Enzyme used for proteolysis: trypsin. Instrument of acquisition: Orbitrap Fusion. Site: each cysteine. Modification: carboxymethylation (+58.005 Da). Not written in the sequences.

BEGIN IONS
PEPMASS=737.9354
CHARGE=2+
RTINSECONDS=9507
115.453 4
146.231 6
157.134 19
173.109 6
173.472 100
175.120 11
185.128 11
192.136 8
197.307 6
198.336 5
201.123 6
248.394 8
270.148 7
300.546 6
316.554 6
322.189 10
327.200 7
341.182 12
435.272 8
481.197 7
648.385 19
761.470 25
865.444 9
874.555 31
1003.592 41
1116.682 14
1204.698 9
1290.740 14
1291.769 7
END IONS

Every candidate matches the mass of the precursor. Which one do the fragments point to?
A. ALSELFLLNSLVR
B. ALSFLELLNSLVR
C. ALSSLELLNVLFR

Option C.

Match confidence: near certain, 99%
Peak labels: y8 (1003.592); y7 (874.555); y6 (761.470); y5 (648.385); a2 (157.134); y11 (1290.740); y9 (1116.682); b4-H2O (341.182); y1 (175.120); b2 (185.128); y2 (322.189); y3 (435.272); int. LS (201.123)